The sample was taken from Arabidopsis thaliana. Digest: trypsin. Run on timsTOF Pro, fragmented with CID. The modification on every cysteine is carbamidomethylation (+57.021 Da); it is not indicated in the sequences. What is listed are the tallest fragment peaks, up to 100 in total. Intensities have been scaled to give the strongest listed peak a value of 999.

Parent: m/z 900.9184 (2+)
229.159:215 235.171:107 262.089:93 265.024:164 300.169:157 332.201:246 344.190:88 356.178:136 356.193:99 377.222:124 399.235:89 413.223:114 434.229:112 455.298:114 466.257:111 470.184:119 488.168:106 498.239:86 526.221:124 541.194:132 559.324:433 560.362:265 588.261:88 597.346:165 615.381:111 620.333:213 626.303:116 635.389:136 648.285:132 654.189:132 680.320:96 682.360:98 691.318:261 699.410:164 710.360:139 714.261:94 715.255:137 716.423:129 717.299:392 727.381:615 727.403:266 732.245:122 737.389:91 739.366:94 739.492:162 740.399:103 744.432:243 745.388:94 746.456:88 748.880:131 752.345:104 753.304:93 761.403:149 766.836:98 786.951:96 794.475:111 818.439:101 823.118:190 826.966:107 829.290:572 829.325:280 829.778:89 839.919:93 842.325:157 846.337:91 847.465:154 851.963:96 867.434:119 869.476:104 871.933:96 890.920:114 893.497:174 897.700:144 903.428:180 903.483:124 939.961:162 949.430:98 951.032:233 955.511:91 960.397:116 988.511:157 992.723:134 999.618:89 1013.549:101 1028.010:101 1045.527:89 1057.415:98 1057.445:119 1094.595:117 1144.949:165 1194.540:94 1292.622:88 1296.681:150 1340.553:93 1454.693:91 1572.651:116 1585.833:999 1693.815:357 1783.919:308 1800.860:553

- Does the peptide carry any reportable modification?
  None to report.

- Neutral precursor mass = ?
  Neutral mass = 2 × (m/z − 1.00728) = 1799.822 Da.

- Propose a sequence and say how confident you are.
  LFALNGQPNEEDEDPL (99%)

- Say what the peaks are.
  727.381 → b7-NH3
1800.860 → prec
559.324 → b5
717.299 → y6
332.201 → b3
229.159 → y2
1057.445 → y9
960.397 → y8
1572.651 → b14
846.337 → y7
955.511 → b9
344.190 → y3
588.261 → y5

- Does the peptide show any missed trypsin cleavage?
  None were missed.